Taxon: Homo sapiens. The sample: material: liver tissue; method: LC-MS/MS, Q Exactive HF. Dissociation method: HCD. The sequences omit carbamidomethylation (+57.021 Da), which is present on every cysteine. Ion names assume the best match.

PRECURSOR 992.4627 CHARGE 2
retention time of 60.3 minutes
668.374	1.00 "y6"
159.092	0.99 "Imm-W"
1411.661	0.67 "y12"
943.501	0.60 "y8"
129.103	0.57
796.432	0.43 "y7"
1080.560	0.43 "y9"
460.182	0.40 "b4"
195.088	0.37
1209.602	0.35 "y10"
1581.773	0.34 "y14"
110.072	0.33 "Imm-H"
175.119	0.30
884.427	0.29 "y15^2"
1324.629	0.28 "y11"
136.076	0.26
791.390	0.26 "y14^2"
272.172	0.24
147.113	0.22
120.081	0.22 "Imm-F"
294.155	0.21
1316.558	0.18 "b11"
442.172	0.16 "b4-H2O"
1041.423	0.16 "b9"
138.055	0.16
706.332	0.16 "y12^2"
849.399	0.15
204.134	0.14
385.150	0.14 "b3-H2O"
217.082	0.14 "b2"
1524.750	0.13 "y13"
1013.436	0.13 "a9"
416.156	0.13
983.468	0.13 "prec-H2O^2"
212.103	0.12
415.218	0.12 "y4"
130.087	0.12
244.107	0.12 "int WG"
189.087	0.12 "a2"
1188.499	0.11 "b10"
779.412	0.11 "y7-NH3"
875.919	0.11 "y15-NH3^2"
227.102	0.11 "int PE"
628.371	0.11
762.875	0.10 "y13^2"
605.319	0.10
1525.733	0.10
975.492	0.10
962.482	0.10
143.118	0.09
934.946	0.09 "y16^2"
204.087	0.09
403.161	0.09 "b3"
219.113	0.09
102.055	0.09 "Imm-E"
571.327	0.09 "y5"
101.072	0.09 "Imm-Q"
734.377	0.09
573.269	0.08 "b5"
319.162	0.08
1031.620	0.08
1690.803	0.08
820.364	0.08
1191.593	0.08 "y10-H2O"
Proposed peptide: DTWGLSDEHFQPRPEAV, almost certain, 99%
Mods: none; Share of listed intensity explained: 69%; Source protein: Cartilage-associated protein (CRTAP, O75718); Protein positions: 343-359; Taxon: Homo sapiens; Measured neutral mass: 1982.911 Da